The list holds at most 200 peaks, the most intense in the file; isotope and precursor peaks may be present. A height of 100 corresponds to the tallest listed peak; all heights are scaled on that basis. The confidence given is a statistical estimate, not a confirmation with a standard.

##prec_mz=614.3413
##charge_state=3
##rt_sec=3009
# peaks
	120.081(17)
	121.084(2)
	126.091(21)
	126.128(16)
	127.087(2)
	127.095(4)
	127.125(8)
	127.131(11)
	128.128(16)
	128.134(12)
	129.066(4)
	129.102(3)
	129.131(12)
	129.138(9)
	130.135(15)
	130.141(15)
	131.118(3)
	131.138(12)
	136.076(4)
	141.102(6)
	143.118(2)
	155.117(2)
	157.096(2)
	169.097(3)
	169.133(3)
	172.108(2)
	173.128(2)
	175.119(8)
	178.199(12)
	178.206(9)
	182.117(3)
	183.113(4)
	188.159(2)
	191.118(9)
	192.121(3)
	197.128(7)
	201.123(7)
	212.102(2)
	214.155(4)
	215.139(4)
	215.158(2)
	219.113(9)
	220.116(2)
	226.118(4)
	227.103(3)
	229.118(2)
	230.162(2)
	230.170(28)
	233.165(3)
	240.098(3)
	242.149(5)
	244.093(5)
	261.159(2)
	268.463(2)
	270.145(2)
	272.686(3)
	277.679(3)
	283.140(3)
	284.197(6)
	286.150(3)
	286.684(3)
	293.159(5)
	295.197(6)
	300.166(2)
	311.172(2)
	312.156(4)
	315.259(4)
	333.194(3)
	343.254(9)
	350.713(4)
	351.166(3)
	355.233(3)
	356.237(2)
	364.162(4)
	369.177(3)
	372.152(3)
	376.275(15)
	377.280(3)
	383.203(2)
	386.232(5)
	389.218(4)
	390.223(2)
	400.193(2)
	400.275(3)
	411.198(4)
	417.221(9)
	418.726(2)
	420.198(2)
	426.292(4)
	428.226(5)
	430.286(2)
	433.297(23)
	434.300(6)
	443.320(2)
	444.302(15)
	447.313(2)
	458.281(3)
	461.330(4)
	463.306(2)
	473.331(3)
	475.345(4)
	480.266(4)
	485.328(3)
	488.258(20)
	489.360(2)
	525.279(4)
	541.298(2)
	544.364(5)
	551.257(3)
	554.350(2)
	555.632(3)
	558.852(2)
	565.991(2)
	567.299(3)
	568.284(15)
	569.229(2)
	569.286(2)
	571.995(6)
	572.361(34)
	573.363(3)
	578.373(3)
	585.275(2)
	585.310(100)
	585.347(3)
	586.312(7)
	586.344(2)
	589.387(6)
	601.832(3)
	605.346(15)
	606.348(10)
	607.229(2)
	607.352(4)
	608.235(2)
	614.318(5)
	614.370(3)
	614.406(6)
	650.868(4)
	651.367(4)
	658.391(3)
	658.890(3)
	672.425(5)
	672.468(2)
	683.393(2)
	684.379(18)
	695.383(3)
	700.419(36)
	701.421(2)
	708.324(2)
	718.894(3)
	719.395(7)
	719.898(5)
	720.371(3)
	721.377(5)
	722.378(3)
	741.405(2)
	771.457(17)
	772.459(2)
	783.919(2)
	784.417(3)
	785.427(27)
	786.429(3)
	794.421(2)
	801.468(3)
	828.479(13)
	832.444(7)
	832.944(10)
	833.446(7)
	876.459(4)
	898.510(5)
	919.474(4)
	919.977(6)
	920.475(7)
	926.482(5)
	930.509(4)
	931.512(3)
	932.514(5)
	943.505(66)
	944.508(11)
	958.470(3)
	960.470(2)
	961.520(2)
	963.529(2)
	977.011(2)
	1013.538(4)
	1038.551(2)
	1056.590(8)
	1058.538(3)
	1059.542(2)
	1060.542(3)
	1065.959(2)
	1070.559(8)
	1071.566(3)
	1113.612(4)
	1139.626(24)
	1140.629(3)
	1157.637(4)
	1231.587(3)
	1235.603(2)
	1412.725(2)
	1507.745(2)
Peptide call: [TMT6plex]-LTQQAGDLTVPAGGQR
Reliability: 99%
PTMs: a TMT 6/10/11-plex tag on the N-terminus
Chemical formula: C75[13C]4H134N23[15N]O26
Theoretical neutral mass: 1840.0006 Da
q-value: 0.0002
Measured neutral mass: 1840.002 Da
Residues whose order the peaks leave open: G13-Q15
Fragment annotation: reporter 126.128 | reporter 127.125 | reporter 127.131 | reporter 128.128 | reporter 128.134 | int AG 129.066 | reporter 129.131 | reporter 129.138 | reporter 130.135 | reporter 130.141 | reporter 131.138 | int PA-CO 141.102 | int PA 169.097 | int VP-CO 169.133 | int TV-CO 173.128 | y1 175.119 | int TV-H2O 183.113 | int VP 197.128 | int TV 201.123 | int LT 215.139 | int PAG 226.118 | int DL 229.118 | cleaved tag 230.170 | int AGD 244.093 | int PAGG 283.140 | y2-NH3 286.150 | y6 2+ 293.159 | a1 315.259 | b1 343.254 | int QAGD 372.152 | y4-NH3 400.193 | int PAGGQ 411.198 | y4 417.221 | b2-H2O 426.292 | b2 444.302 | y5 488.258 | a3 544.364 | b3-H2O 554.350 | y6-NH3 568.284 | y6-NH3 isotope 569.286 | b3 572.361 | b3 isotope 573.363 | y6 585.310 | y6 isotope 586.312 | a4 672.425 | b4-NH3 683.393 | y7 684.379 | b4 700.419 | b4 isotope 701.421 | b5 771.457 | b5 isotope 772.459 | y8 785.427 | y8 isotope 786.429 | b6 828.479 | y9 898.510 | b7-NH3 926.482 | b7 943.505 | b7 isotope 944.508 | y10 1013.538 | b8 1056.590 | y11 1070.559 | y11 isotope 1071.566 | b9-H2O 1139.626 | b9-H2O isotope 1140.629 | b9 1157.637

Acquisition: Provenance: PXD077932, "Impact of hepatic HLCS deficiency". Source species: Mus musculus. Recorded for this sample: run type: fraction series; material: liver; genotype: Hlcs floxed; time: 24 h fasted; tmt mix: eGFP-injected control and iCre-injected Hlcs liver knockout; fraction: 13. Enzymatic digestion was performed using trypsin. Fragmentation: HCD; instrument: Orbitrap Fusion Lumos.